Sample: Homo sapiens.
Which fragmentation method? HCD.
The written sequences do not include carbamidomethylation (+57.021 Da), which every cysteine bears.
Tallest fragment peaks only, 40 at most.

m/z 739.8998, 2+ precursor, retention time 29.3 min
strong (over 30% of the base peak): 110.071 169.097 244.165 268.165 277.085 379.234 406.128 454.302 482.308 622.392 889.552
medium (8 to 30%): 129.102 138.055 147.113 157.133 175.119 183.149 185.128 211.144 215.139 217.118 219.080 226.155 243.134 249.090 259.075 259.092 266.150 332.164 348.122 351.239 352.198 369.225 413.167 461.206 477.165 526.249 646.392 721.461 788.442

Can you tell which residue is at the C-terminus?
The residue is lysine (K).

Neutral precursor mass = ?
1477.785 Da, which is the difference m/z − 1.00728 multiplied by 2.

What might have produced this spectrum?
IAM(ox)EEPAVPAPLPK
ID confidence: 0.99

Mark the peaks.
147.113 [y(1) +K], 244.165 [y(2) +P], 454.302 [y(4) +PL], 622.392 [y(6) +PA], 721.461 [y(7) +V], 889.552 [y(9) +PA], 185.128 [b(2) +IA], 332.164 [b(3) +M(ox)], 461.206 [b(4) +E], 129.102 [y(1)-H2O], 226.155 [y(2)-H2O], 268.165 [b(3)-CH4SO], 526.249 [b(5)-CH4SO], 157.133 [a(2)], 266.150 [int. PAP], 348.122 [int. AM(ox)E], 379.234 [int. PAPL], 406.128 [int. M(ox)EE], 477.165 [int. AM(ox)EE]

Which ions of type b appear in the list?
b2, b3 and b4.

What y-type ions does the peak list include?
y1, y2, y4, y6, y7 and y9.

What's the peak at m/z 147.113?
The peak at m/z 147.113 belongs to y(1), i.e. the last residue (K), charge 1+.

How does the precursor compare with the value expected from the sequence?
Error 0.0 ppm vs. calculated m/z 739.8998.